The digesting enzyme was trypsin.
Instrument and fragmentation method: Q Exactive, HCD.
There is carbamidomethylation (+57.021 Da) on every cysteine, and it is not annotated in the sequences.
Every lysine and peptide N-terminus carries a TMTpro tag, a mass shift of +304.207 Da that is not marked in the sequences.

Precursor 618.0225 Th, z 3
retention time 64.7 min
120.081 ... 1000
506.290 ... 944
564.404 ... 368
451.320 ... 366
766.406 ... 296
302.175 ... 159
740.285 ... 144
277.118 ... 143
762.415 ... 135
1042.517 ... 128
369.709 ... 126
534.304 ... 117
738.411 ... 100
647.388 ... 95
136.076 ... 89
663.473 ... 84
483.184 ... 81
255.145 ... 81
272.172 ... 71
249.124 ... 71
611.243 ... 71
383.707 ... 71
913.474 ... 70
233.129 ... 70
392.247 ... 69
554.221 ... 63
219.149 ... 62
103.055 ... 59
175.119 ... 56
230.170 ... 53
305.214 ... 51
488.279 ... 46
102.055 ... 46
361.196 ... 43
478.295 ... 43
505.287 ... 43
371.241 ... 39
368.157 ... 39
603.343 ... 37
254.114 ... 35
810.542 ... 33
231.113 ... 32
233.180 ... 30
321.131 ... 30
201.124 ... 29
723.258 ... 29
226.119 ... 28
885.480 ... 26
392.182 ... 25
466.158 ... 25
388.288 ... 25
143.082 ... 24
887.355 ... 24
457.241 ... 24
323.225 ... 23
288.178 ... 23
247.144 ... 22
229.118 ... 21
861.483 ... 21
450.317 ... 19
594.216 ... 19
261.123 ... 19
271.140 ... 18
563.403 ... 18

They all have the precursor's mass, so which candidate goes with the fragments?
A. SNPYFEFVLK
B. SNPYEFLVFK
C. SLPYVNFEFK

Candidate A.

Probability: 99%
Fragment annotation: 120.081 immonium F; 506.290 b2; 564.404 y2; 451.320 y1; 766.406 b4; 277.118 int(FE); 1042.517 b6; 738.411 a4; 136.076 immonium Y; 663.473 y3; 249.124 int(FE-CO); 913.474 b5; 233.129 int(PY-CO); 392.247 b1; 219.149 int(FV-CO); 305.214 cleaved tag; 488.279 b2-H2O; 102.055 immonium E; 478.295 a2; 603.343 b3; 810.542 y4; 885.480 a5; 247.144 int(FV); 261.123 int(PY)